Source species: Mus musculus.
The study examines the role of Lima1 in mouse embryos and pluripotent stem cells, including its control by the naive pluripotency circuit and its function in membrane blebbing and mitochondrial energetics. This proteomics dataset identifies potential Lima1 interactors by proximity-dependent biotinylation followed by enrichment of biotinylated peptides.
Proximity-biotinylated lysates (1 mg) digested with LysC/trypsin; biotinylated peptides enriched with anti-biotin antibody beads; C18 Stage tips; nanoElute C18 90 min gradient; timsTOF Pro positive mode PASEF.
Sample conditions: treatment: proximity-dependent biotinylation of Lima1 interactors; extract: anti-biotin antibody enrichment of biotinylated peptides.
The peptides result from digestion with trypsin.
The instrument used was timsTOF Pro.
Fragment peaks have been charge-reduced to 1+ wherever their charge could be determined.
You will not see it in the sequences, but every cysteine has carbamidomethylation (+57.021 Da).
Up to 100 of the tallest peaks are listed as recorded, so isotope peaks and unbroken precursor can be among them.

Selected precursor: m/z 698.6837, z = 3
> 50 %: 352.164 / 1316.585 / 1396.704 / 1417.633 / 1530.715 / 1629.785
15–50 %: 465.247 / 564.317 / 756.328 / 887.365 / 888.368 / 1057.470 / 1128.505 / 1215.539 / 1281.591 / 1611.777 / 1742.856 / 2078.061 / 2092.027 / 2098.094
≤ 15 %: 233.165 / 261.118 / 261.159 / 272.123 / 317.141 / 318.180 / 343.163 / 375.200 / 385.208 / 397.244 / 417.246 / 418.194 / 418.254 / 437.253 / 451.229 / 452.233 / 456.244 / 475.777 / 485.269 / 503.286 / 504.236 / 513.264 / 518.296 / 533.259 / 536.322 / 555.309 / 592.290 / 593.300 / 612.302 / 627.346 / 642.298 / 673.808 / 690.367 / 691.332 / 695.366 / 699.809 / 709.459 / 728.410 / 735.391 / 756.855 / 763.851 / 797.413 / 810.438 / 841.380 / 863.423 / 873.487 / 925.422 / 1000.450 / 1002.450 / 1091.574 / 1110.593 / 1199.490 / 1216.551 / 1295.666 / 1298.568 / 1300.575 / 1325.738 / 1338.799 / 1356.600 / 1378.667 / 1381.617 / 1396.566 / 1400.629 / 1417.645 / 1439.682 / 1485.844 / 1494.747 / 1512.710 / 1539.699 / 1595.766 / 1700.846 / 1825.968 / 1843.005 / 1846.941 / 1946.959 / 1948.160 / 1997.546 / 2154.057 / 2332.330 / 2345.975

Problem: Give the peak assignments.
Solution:
  375.200 y(3) +EAR
  504.236 y(4) +E
  756.328 y(6) +DH
  887.365 y(7) +M
  1000.450 y(8) +I
  1057.470 y(9) +G
  1128.505 y(10) +A
  1215.539 y(11) +S
  1316.585 y(12) +T
  1417.633 y(13) +T
  1530.715 y(14) +L
  1629.785 y(15) +V
  1742.856 y(16) +I
  1946.959 y(18) +GF
  352.164 b(3) +FGF
  465.247 b(4) +I
  564.317 b(5) +V
  1298.568 y(12)-H2O
  1512.710 y(14)-H2O
  756.855 y(14)-H2O²⁺
  1611.777 y(15)-H2O
  863.423 y(16)-NH3²⁺
  437.253 a(4)
  536.322 a(5)
  233.165 internal-FI-CO
  261.159 internal-FI
  318.180 internal-GFI
  417.246 internal-GFIV
  1216.551 y(11) M+1

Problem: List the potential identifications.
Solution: FGFIVLTTSAGIMDHEEAR (almost certain)